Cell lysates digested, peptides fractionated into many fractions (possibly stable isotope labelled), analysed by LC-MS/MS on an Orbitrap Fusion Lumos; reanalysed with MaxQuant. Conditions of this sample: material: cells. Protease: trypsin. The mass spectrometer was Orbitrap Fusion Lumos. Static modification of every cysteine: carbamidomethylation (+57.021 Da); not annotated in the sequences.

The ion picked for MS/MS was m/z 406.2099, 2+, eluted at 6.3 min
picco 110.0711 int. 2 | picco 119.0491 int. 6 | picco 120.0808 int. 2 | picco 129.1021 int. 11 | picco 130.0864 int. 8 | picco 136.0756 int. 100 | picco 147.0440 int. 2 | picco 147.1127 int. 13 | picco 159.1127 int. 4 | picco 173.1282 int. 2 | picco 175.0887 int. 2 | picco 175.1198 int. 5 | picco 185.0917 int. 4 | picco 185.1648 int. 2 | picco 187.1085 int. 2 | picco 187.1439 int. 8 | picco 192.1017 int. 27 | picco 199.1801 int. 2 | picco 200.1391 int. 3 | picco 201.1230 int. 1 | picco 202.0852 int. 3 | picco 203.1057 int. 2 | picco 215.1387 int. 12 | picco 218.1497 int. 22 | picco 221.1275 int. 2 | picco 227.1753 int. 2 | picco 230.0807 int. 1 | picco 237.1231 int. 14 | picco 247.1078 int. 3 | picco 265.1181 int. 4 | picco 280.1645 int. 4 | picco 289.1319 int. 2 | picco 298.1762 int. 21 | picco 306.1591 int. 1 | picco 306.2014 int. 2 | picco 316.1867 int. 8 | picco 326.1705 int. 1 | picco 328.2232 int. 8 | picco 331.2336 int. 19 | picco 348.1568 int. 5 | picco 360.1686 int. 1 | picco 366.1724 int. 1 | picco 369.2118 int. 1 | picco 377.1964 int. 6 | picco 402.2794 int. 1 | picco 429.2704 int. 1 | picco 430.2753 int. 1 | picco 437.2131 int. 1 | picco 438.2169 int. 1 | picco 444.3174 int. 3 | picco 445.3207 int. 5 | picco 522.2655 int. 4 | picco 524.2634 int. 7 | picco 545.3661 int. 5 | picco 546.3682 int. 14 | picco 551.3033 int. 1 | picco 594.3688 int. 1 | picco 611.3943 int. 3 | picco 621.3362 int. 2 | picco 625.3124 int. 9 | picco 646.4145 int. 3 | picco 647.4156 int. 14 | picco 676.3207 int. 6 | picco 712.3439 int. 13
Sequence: VSTFAMR, 90%
Mass error: -0.7 ppm; Intensity explained: 11%; Backbone bonds with an ion: 6 of 6; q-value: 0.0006; Precursor neutral mass: 810.405 Da
Ions assigned: {"120.0808": "imm(F)", "159.1127": "a2", "175.1198": "y1", "187.1085": "b2", "289.1319": "y2-NH3", "306.1591": "y2", "360.1686": "y3-NH3", "377.1964": "y3", "524.2634": "y4", "625.3124": "y5", "712.3439": "y6"}